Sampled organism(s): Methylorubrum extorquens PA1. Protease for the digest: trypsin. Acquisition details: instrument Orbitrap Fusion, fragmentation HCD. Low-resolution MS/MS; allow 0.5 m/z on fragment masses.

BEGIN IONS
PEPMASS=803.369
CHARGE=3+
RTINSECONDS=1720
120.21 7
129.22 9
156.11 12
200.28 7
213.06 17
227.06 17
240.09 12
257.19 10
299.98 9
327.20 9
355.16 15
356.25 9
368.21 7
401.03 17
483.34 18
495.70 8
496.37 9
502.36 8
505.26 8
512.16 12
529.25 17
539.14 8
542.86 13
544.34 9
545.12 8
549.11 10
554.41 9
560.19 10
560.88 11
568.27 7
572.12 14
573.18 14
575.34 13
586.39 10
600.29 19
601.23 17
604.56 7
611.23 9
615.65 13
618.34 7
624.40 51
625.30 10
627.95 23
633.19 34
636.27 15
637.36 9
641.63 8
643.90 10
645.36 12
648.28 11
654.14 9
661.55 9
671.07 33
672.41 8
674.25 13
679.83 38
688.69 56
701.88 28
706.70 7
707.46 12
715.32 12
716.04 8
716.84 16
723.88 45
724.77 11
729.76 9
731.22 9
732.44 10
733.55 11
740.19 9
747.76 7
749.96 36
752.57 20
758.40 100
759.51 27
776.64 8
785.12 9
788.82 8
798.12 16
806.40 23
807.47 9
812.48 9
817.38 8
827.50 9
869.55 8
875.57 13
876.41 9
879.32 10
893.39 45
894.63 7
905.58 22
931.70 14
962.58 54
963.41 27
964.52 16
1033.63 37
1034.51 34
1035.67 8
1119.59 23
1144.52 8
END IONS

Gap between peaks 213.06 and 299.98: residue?
The step is 86.92; serine (S) has residue mass 87.03 and matches it.

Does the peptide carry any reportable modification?
Yes, as follows: cyclisation to pyroglutamate on the N-terminus.

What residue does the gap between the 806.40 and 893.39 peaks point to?
Gap: 86.99 | Match: serine (S) | Residue mass: 87.03

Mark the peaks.
y8+ 758.40
b12++ 688.69
y10+ 962.58
b11++ 624.40
b8+ 893.39
b13++ or y21+++ 723.88
y11+ 1033.63
y7+ 671.07
y10+ isotope 963.41
y8+ isotope 759.51
b7+ 806.40
b10+ 1119.59
y9+ 905.58
b14++ 752.57
y6+ 600.29
y5+ 529.25
y4+ 401.03
y2+ 213.06
y1+ 156.11
y13++ 645.36
b2+ 240.09
b7+ isotope 807.47
y3+ 299.98
b9++ 495.70
b16++ 869.55
b4+ 505.26
b6++ 368.21
Imm-F 120.21

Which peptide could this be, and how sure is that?
[-17.0265]-QKHQTEASPEQQAGFSAAQTSGH (99%)